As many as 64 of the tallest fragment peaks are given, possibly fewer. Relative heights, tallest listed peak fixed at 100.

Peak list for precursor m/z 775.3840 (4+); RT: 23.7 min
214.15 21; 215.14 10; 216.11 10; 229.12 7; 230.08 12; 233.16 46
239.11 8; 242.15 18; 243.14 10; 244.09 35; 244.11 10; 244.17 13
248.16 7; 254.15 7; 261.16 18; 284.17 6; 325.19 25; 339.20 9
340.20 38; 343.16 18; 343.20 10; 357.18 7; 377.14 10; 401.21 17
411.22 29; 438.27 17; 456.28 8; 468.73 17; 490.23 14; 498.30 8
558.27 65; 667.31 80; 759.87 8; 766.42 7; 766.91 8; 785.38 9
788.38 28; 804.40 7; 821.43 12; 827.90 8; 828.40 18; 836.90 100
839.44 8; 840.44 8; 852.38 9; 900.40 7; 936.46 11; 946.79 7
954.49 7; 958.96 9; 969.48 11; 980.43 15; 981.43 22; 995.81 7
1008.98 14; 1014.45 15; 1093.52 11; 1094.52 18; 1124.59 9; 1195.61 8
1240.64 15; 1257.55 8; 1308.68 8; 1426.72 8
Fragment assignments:
214.15,int LQ-CO
215.14,int TI
216.11,int GW-CO
229.12,int DL
230.08,int ND
233.16,a2
239.11,int HT
242.15,int LQ
243.14,int GGK
244.11,int GW
261.16,b2
340.20,int KPN
343.16,int NDL
357.18,int DLQ
377.14,int FND
401.21,y3
411.22,y6++
468.73,y7++
490.23,b4
558.27,y15+++
667.31,y11++
759.87,y13++
788.38,y14++
804.40,y6-NH3
821.43,y6
827.90,y15-H2O++
828.40,y15-NH3++
836.90,y15++
936.46,y7
946.79,y25+++
969.48,b8
995.81,y26+++
1008.98,y18++
1240.64,b11
1426.72,b12
Top candidate: IFNDLQHTITGWPGGKPNADDTYRPER [0.99]
PTMs: none
Chemical formula: C137H204N40O43
Monoisotopic mass: 3097.5006 Da
Precursor error: +2.0 ppm
Cleavages seen: 13 of 26
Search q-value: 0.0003

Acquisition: Digestion protease: trypsin. Instrument = Q Exactive; fragmentation = HCD.